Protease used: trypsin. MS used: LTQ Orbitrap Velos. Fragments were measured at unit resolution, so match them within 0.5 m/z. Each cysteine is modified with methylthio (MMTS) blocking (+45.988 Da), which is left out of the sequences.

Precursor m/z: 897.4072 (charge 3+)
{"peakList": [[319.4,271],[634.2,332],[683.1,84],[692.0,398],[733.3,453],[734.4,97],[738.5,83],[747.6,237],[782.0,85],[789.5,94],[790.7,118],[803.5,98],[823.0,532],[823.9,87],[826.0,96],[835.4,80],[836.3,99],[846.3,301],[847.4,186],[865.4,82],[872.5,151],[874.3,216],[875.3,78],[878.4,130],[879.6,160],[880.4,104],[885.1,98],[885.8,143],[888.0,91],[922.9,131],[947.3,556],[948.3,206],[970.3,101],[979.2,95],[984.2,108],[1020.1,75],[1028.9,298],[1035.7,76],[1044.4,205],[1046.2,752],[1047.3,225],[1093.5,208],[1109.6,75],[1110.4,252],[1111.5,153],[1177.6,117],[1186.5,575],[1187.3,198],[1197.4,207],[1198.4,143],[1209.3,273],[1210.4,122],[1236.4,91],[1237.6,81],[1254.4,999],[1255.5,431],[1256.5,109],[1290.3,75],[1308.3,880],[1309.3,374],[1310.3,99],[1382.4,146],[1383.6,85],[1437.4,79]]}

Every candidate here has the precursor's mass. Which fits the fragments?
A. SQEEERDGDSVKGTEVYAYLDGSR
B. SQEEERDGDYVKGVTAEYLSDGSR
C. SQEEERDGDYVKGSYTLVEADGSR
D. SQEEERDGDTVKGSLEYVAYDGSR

Option: C; peptide: SQEEERDGDYVKGSYTLVEADGSR.

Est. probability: 0.99
Fragment assignments: 634.2 [y6], 692.0 [y13^2], 733.3 [y7], 734.4 [y7 isotope], 790.7 [b14^2], 823.0 [y15^2], 846.3 [y8], 847.4 [y8 isotope], 872.5 [b15^2], 874.3 [b7], 875.3 [b7 isotope], 922.9 [b16^2], 947.3 [y9], 948.3 [y9 isotope], 970.3 [b17-18^2], 979.2 [b17^2], 1020.1 [b18-18^2], 1028.9 [b18^2], 1044.4 [y19^2], 1046.2 [b9], 1047.3 [b9 isotope], 1093.5 [b19^2], 1110.4 [y10], 1111.5 [y10 isotope], 1177.6 [b21-18^2], 1186.5 [b21^2], 1197.4 [y11], 1198.4 [y11 isotope], 1209.3 [b10], 1210.4 [b10 isotope], 1254.4 [y12], 1255.5 [y12 isotope], 1290.3 [b11-18], 1308.3 [b11], 1309.3 [b11 isotope], 1382.4 [y13], 1383.6 [y13 isotope]